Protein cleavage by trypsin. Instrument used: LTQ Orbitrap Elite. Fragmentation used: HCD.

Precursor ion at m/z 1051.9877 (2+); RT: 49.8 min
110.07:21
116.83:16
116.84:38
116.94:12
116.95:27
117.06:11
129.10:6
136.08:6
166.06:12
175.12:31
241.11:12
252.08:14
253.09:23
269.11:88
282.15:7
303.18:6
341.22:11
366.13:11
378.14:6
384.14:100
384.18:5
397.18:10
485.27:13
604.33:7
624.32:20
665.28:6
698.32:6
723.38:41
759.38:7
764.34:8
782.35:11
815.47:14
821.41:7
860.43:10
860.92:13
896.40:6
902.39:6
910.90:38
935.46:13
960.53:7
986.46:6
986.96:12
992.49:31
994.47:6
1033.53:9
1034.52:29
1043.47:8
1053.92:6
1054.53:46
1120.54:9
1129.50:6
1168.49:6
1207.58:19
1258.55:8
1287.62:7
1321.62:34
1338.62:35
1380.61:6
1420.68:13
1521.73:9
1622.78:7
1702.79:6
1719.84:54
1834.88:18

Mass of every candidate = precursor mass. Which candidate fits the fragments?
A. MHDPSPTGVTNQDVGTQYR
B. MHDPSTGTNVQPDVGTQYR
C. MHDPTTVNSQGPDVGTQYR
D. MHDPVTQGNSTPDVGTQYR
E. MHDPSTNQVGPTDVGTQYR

Option: C; peptide: MHDPTTVNSQGPDVGTQYR. The b and y ion matches total 12 for A, 13 for B, 20 for C, 13 for D and 11 for E.

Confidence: almost certain, 99%
Fragment ions: 175.12 y1, 624.32 y5, 723.38 y6, 935.46 y8, 992.49 y9, 1120.54 y10, 1207.58 y11, 1321.62 y12, 1420.68 y13, 1521.73 y14, 1622.78 y15, 1719.84 y16, 860.43 y16^2, 1834.88 y17, 986.46 y18^2, 269.11 b2, 384.14 b3, 782.35 b7, 896.40 b8, 1380.61 b13, 1702.79 y16-NH3, 366.13 b3-H2O, 665.28 b6-H2O, 764.34 b7-H2O, 241.11 a2, 1043.47 p-NH3^2, 253.09 int HD, 110.07 imm H, 136.08 imm Y, 860.92 y16^2 iso1, 986.96 y18^2 iso1